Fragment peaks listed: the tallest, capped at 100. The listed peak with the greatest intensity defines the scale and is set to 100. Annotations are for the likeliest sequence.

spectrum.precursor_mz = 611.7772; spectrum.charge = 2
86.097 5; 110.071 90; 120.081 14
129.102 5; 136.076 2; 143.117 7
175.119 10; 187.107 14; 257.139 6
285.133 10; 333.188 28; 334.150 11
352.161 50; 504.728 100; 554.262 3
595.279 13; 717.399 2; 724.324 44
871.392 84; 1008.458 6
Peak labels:
  175.119 y1
  333.188 y3
  595.279 y5
  724.324 y6
  871.392 y7
  1008.458 y8
  504.728 y8++
  554.262 y9++
  352.161 b3
  334.150 b3-H2O
  187.107 a2
  257.139 internal HF-CO
  285.133 internal HF
  110.071 imm(H)
  120.081 imm(F)
Possible peptides:
1) DVHFEFDSAR	99%
Modifications: none | Molecular formula: C54H75N15O18 | Precursor mass error: -1.3 ppm | Matched intensity: 96% | Backbone bonds with an ion: 7 of 9 | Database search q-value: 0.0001 | Precursor neutral mass: 1221.540 Da | Residues the ladder does not order: F6-D7, S8-A9

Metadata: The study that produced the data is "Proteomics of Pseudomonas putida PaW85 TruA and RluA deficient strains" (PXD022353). The sample analysed here came from Pseudomonas putida KT2440. Recorded for this sample: strain: PaW85 (KT2440 isogenic); material: whole cells; genotype: wild type; medium: M9 glucose + casamino acids; time: mid-log phase. The sample was digested using trypsin. MS instrument: LTQ Orbitrap XL.